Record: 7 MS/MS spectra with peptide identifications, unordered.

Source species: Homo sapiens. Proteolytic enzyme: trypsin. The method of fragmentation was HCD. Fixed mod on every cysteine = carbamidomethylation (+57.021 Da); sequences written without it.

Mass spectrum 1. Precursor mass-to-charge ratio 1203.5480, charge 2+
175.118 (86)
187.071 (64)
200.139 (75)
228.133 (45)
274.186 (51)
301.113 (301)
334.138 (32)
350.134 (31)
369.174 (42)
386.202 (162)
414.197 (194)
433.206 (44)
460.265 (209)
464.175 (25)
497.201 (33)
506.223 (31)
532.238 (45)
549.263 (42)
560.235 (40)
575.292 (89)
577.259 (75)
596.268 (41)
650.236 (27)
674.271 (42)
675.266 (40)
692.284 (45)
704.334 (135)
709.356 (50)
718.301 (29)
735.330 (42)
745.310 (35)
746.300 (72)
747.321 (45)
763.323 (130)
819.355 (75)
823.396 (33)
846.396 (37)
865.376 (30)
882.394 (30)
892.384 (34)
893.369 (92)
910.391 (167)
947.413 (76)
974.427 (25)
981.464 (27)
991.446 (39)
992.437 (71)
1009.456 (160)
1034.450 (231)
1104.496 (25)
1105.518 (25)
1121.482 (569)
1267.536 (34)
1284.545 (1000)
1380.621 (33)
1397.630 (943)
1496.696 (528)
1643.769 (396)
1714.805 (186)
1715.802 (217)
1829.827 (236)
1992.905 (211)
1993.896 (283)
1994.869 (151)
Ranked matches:
1. GENIYDAFVIYSSQDEDWVR - 99%
Ions assigned:
175.118 (86) y1+
187.071 (64) b2+
200.139 (75) internal-NI-CO
228.133 (45) internal-NI
274.186 (51) y2+
301.113 (301) b3+
334.138 (32) internal-DAF
350.134 (31) internal-YDA
369.174 (42) ?
386.202 (162) a4+
414.197 (194) b4+
433.206 (44) internal-DAFV
460.265 (209) y3+
464.175 (25) ?
497.201 (33) internal-YDAF
506.223 (31) internal-NIYD
532.238 (45) ?
549.263 (42) a5+
560.235 (40) b5-NH3+
575.292 (89) y4+
577.259 (75) b5+
596.268 (41) ?
650.236 (27) ?
674.271 (42) b6-H2O+
675.266 (40) b6-NH3+
692.284 (45) b6+
704.334 (135) y5+
709.356 (50) ?
718.301 (29) ?
735.330 (42) a7+
745.310 (35) b7-H2O+
746.300 (72) b7-NH3+
747.321 (45) ?
763.323 (130) b7+
819.355 (75) y6+
823.396 (33) ?
846.396 (37) ?
865.376 (30) ?
882.394 (30) a8+
892.384 (34) b8-H2O+
893.369 (92) b8-NH3+
910.391 (167) b8+
947.413 (76) y7+
974.427 (25) ?
981.464 (27) a9+
991.446 (39) b9-H2O+
992.437 (71) b9-NH3+
1009.456 (160) b9+
1034.450 (231) y8+
1104.496 (25) ?
1105.518 (25) b10-NH3+
1121.482 (569) y9+
1267.536 (34) ?
1284.545 (1000) y10+
1380.621 (33) ?
1397.630 (943) y11+
1496.696 (528) y12+
1643.769 (396) y13+
1714.805 (186) y14+
1715.802 (217) y14+ isotope
1829.827 (236) y15+
1992.905 (211) y16+
1993.896 (283) y16+ isotope
1994.869 (151) ?

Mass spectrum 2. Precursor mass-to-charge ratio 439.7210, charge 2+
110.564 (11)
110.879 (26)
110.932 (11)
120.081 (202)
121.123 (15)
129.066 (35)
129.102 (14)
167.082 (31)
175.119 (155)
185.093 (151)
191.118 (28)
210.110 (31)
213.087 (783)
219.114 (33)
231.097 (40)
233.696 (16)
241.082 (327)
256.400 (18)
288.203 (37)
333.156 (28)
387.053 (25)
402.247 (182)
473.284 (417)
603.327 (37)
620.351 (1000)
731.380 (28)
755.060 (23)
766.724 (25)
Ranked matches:
1. [Acetyl]-SEFANLR - 99%
Ions assigned:
110.564 (11) ?
110.879 (26) ?
110.932 (11) ?
120.081 (202) immonium F
121.123 (15) ?
129.066 (35) ?
129.102 (14) ?
167.082 (31) ?
175.119 (155) y1+
185.093 (151) ?
191.118 (28) internal-FA-CO
210.110 (31) ?
213.087 (783) ?
219.114 (33) internal-FA
231.097 (40) a2+
233.696 (16) ?
241.082 (327) b2-H2O+
256.400 (18) ?
288.203 (37) y2+
333.156 (28) internal-FAN
387.053 (25) ?
402.247 (182) y3+
473.284 (417) y4+
603.327 (37) y5-NH3+
620.351 (1000) y5+
731.380 (28) y6-H2O+
755.060 (23) ?
766.724 (25) ?

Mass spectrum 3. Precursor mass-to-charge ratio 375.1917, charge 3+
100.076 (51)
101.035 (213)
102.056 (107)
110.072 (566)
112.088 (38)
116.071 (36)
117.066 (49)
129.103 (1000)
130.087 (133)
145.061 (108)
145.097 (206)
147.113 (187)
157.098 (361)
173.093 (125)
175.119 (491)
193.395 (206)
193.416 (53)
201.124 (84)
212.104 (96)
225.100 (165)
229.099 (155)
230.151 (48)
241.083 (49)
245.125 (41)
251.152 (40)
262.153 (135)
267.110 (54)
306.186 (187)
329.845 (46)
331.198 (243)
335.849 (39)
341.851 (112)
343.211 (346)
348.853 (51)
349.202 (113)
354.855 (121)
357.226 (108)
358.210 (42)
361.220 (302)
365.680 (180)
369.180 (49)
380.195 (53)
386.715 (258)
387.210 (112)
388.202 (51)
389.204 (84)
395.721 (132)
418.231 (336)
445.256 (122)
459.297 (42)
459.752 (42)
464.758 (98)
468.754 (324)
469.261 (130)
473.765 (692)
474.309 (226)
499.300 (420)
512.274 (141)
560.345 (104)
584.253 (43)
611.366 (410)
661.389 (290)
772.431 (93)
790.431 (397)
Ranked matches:
1. [Carbamyl]-GSTSHHLVSR - 99%
Ions assigned:
100.076 (51) ?
101.035 (213) b1+
102.056 (107) ?
110.072 (566) immonium H
112.088 (38) immonium R-NH3
116.071 (36) ?
117.066 (49) ?
129.103 (1000) ?
130.087 (133) ?
145.061 (108) ?
145.097 (206) ?
147.113 (187) ?
157.098 (361) ?
173.093 (125) ?
175.119 (491) y1+
193.395 (206) ?
193.416 (53) ?
201.124 (84) ?
212.104 (96) ?
225.100 (165) ?
229.099 (155) ?
230.151 (48) ?
241.083 (49) ?
245.125 (41) y2-NH3+
251.152 (40) ?
262.153 (135) y2+
267.110 (54) ?
306.186 (187) y5++
329.845 (46) ?
331.198 (243) ?
335.849 (39) ?
341.851 (112) y9+++
343.211 (346) y3-H2O+
348.853 (51) ?
349.202 (113) ?
354.855 (121) ?
357.226 (108) ?
358.210 (42) ?
361.220 (302) y3+
365.680 (180) ?
369.180 (49) ?
380.195 (53) ?
386.715 (258) ?
387.210 (112) ?
388.202 (51) ?
389.204 (84) ?
395.721 (132) ?
418.231 (336) y7++
445.256 (122) ?
459.297 (42) ?
459.752 (42) y8-H2O++
464.758 (98) ?
468.754 (324) y8++
469.261 (130) ?
473.765 (692) ?
474.309 (226) y4+
499.300 (420) ?
512.274 (141) y9++
560.345 (104) ?
584.253 (43) ?
611.366 (410) y5+
661.389 (290) ?
772.431 (93) ?
790.431 (397) ?

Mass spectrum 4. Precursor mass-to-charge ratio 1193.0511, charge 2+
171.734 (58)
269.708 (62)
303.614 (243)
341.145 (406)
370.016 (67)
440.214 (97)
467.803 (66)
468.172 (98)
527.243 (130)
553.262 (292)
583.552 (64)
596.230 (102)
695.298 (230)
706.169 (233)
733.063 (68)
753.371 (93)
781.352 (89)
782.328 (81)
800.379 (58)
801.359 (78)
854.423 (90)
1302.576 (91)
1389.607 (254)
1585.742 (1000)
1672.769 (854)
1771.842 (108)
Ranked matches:
1. QGSPDQVSPVSEMTSTSLYQDK picked at isotope +1 - 90%
Ions assigned:
171.734 (58) ?
269.708 (62) ?
303.614 (243) ?
341.145 (406) internal-PDQ
370.016 (67) ?
440.214 (97) internal-PDQV
467.803 (66) ?
468.172 (98) b5-NH3+
527.243 (130) internal-PDQVS
553.262 (292) y4+
583.552 (64) ?
596.230 (102) b6-NH3+
695.298 (230) b7-NH3+
706.169 (233) ?
733.063 (68) ?
753.371 (93) y6+
781.352 (89) b8-H2O+
782.328 (81) b8-NH3+
800.379 (58) ?
801.359 (78) ?
854.423 (90) y7+
1302.576 (91) y11+
1389.607 (254) y12+
1585.742 (1000) y14+
1672.769 (854) y15+
1771.842 (108) y16+

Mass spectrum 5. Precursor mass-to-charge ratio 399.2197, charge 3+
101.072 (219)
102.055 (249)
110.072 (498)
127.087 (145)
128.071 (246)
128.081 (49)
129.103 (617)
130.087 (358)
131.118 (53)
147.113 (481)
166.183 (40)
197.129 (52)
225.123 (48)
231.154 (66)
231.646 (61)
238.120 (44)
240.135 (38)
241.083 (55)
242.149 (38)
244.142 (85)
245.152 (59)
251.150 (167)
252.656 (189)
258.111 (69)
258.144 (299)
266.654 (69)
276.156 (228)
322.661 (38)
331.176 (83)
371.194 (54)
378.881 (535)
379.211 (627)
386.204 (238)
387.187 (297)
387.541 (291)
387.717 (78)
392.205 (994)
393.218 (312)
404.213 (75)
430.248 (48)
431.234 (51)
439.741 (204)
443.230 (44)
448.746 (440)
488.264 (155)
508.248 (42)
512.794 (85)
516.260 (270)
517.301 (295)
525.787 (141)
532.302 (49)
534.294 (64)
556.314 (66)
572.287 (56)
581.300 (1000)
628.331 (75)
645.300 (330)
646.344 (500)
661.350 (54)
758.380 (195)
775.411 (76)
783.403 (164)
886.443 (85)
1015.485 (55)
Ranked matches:
1. [Carbamyl]-QKLHELQEK - 98%
Ions assigned:
101.072 (219) immonium Q
102.055 (249) immonium E
110.072 (498) immonium H
127.087 (145) ?
128.071 (246) ?
128.081 (49) ?
129.103 (617) y1-H2O+
130.087 (358) y1-NH3+
131.118 (53) ?
147.113 (481) y1+
166.183 (40) ?
197.129 (52) ?
225.123 (48) ?
231.154 (66) ?
231.646 (61) ?
238.120 (44) ?
240.135 (38) ?
241.083 (55) ?
242.149 (38) internal-LQ
244.142 (85) ?
245.152 (59) ?
251.150 (167) internal-LH
252.656 (189) ?
258.111 (69) internal-QE
258.144 (299) y2-H2O+
266.654 (69) b4-H2O++
276.156 (228) y2+
322.661 (38) ?
331.176 (83) b5-H2O++
371.194 (54) internal-ELQ
378.881 (535) ?
379.211 (627) ?
386.204 (238) y3-H2O+
387.187 (297) y3-NH3+
387.541 (291) ?
387.717 (78) b6-H2O++
392.205 (994) y6++
393.218 (312) precursor-H2O+++
404.213 (75) y3+
430.248 (48) ?
431.234 (51) ?
439.741 (204) y7-H2O++
443.230 (44) ?
448.746 (440) y7++
488.264 (155) ?
508.248 (42) ?
512.794 (85) y8++
516.260 (270) ?
517.301 (295) y4+
525.787 (141) ?
532.302 (49) b4-H2O+
534.294 (64) ?
556.314 (66) ?
572.287 (56) ?
581.300 (1000) ?
628.331 (75) y5-H2O+
645.300 (330) ?
646.344 (500) y5+
661.350 (54) b5-H2O+
758.380 (195) ?
775.411 (76) b6-NH3+
783.403 (164) y6+
886.443 (85) ?
1015.485 (55) ?

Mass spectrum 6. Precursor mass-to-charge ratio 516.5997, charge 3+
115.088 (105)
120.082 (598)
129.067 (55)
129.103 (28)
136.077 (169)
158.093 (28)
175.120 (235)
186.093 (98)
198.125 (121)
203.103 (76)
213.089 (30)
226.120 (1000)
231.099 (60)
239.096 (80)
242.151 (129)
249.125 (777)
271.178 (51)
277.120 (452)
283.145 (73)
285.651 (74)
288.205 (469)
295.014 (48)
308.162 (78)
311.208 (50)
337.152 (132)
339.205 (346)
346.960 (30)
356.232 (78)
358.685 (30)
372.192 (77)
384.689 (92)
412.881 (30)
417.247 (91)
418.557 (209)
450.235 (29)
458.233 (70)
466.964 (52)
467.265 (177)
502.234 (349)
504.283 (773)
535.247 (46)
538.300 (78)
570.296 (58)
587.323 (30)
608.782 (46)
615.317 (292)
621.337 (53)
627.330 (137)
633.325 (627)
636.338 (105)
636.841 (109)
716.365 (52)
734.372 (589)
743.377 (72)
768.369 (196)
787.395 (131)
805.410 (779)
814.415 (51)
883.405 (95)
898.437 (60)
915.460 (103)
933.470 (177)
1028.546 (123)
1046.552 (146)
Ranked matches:
1. FEPQIQATESEIR - 99%
Ions assigned:
115.088 (105) ?
120.082 (598) immonium F
129.067 (55) ?
129.103 (28) ?
136.077 (169) ?
158.093 (28) y1-NH3+
175.120 (235) y1+
186.093 (98) ?
198.125 (121) internal-PQ-CO
203.103 (76) internal-TE-CO
213.089 (30) internal-TE-H2O
226.120 (1000) internal-PQ
231.099 (60) internal-TE
239.096 (80) ?
242.151 (129) internal-QI
249.125 (777) a2+
271.178 (51) y2-NH3+
277.120 (452) b2+
283.145 (73) ?
285.651 (74) ?
288.205 (469) y2+
295.014 (48) ?
308.162 (78) y5-H2O++
311.208 (50) ?
337.152 (132) ?
339.205 (346) internal-PQI
346.960 (30) ?
356.232 (78) ?
358.685 (30) y6-H2O++
372.192 (77) ?
384.689 (92) ?
412.881 (30) ?
417.247 (91) y3+
418.557 (209) ?
450.235 (29) ?
458.233 (70) y8-H2O++
466.964 (52) ?
467.265 (177) internal-PQIQ
502.234 (349) b4+
504.283 (773) y4+
535.247 (46) ?
538.300 (78) internal-PQIQA
570.296 (58) ?
587.323 (30) a5+
608.782 (46) ?
615.317 (292) b5+
621.337 (53) ?
627.330 (137) y11-H2O++
633.325 (627) y5+
636.338 (105) y11++
636.841 (109) y11++ isotope
716.365 (52) y6-H2O+
734.372 (589) y6+
743.377 (72) b6+
768.369 (196) ?
787.395 (131) y7-H2O+
805.410 (779) y7+
814.415 (51) b7+
883.405 (95) ?
898.437 (60) b8-NH3+
915.460 (103) b8+
933.470 (177) y8+
1028.546 (123) y9-H2O+
1046.552 (146) y9+

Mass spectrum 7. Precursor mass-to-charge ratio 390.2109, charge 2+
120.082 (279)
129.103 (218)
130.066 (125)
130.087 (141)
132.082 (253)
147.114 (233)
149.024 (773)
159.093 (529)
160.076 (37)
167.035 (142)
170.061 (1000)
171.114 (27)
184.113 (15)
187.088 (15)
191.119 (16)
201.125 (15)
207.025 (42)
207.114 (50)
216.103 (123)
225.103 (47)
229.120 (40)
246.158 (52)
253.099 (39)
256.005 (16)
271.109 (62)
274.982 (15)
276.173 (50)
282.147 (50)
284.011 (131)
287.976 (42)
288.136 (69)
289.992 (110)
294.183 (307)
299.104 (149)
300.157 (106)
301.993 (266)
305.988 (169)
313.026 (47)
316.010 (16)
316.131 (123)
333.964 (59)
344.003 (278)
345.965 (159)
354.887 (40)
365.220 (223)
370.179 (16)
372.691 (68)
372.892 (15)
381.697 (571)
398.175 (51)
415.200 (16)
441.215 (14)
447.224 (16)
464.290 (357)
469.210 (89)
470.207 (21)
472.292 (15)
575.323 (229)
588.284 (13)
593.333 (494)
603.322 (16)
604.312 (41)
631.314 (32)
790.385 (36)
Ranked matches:
1. WEVAFK - 99%
Ions assigned:
120.082 (279) immonium F
129.103 (218) y1-H2O+
130.066 (125) ?
130.087 (141) y1-NH3+
132.082 (253) ?
147.114 (233) y1+
149.024 (773) ?
159.093 (529) immonium W
160.076 (37) ?
167.035 (142) ?
170.061 (1000) ?
171.114 (27) internal-VA
184.113 (15) ?
187.088 (15) ?
191.119 (16) ?
201.125 (15) internal-EV-CO
207.025 (42) ?
207.114 (50) ?
216.103 (123) ?
225.103 (47) ?
229.120 (40) internal-EV
246.158 (52) ?
253.099 (39) ?
256.005 (16) ?
271.109 (62) ?
274.982 (15) ?
276.173 (50) y2-H2O+
282.147 (50) internal-EVA-H2O
284.011 (131) ?
287.976 (42) ?
288.136 (69) a2+
289.992 (110) ?
294.183 (307) y2+
299.104 (149) ?
300.157 (106) internal-EVA
301.993 (266) ?
305.988 (169) ?
313.026 (47) ?
316.010 (16) ?
316.131 (123) b2+
333.964 (59) ?
344.003 (278) ?
345.965 (159) ?
354.887 (40) ?
365.220 (223) y3+
370.179 (16) ?
372.691 (68) ?
372.892 (15) ?
381.697 (571) precursor-NH3++
398.175 (51) ?
415.200 (16) b3+
441.215 (14) ?
447.224 (16) internal-EVAF
464.290 (357) y4+
469.210 (89) ?
470.207 (21) ?
472.292 (15) ?
575.323 (229) y5-H2O+
588.284 (13) ?
593.333 (494) y5+
603.322 (16) ?
604.312 (41) ?
631.314 (32) ?
790.385 (36) ?